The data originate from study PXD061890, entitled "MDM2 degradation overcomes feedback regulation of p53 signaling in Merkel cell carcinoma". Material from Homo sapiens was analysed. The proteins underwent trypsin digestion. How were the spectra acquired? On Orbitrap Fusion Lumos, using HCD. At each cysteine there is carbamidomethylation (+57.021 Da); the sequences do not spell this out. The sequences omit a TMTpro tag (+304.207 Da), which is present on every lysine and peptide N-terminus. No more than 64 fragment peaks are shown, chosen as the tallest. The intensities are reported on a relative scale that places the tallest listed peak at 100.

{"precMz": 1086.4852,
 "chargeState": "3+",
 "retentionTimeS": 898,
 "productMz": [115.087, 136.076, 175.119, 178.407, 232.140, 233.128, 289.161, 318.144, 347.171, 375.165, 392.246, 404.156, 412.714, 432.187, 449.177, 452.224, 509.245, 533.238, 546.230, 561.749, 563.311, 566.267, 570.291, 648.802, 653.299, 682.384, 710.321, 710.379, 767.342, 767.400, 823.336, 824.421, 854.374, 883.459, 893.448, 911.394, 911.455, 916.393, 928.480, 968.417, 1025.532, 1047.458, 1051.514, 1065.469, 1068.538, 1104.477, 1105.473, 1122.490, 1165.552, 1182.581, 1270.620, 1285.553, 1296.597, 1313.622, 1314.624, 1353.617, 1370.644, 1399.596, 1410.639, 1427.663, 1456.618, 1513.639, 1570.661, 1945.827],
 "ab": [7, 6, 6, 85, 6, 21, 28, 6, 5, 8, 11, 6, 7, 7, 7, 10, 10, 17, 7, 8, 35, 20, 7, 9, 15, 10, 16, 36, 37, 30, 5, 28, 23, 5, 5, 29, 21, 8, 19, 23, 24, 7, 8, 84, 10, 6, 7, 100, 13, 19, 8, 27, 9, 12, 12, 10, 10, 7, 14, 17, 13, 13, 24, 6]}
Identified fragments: 175.119: y1 +R | 232.140: y2 +G | 289.161: y3 +G | 452.224: y4 +Y | 509.245: y5 +G | 566.267: y6 +G | 653.299: y7 +S | 710.321: y8 +G | 767.342: y9 +G | 854.374: y10 +S | 911.394: y11 +G | 968.417: y12 +G | 1065.469: y13 +P | 533.238: y13^2 | 1122.490: y14 +G | 561.749: y14^2 | 1285.553: y15 +Y | 1399.596: y16 +N | 1456.618: y17 +G | 1513.639: y18 +G | 1570.661: y19 +G | 392.246: b1 +S | 563.311: b3 +GN | 710.379: b4 +F | 767.400: b5 +G | 824.421: b6 +G | 911.455: b7 +S | 1068.538: b8 +R[Deamidated] | 1182.581: b9 +N | 1313.622: b10 +M | 1370.644: b11 +G | 1427.663: b12 +G | 318.144: y7-H2O^2 | 375.165: y9-H2O^2 | 1047.458: y13-H2O | 1104.477: y14-H2O | 1105.473: y14-NH3 | 893.448: b7-H2O | 1051.514: b8-NH3 | 1165.552: b9-NH3 | 1296.597: b10-NH3 | 648.802: b10-NH3^2 | 1353.617: b11-NH3 | 1410.639: b12-NH3 | 682.384: a4 | 883.459: a7 | 432.187: internal NYGP | 546.230: internal PYGGGN | 136.076: immonium Y | 1314.624: b10 iso1
Top candidate: SGNFGGSR[Deamidated]NMGGPYGGGNYGPGGSGGSGGYGGR
Chance of being right: 0.90
Mods: citrullination on R8; Molecular formula: C129[13C]7H198N42[15N]2O48S; Precursor mass error: +1.1 ppm; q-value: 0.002; From protein: Heterogeneous nuclear ribonucleoproteins A2/B1 (HNRNPA2B1, P22626); Stretches of unproven order: G2-N3, P13-Y14